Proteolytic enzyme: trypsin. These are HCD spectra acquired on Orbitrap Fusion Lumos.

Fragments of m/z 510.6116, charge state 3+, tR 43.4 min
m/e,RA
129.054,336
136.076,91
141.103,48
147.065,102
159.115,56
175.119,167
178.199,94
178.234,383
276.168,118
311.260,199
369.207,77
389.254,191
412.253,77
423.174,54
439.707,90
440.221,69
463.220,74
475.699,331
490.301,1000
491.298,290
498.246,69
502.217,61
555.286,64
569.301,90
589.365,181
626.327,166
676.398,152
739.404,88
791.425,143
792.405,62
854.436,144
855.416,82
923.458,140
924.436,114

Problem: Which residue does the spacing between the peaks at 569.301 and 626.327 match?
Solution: That is a gap of 57.026, so it matches glycine (G) (residue mass 57.021).

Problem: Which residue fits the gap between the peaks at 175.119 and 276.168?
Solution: The spacing of 101.049 matches threonine (T), whose residue mass is 101.048.

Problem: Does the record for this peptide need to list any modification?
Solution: No reportable modification.

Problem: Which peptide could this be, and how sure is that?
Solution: APTGLEGLDSVTLTR
Est. probability: 99%

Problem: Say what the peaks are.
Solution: y4 at 490.30; y3 at 389.25; y5 at 589.37; y1 at 175.12; b7 at 626.33; y6 at 676.40; b9 at 854.44; y7 at 791.43; b10-H2O at 923.46; y2 at 276.17; b6 at 569.30; b8 at 739.40; a2 at 141.10

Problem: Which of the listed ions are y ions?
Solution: y1, y2, y3, y4, y5, y6 and y7.

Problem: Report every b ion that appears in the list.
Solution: b6, b7, b8 and b9.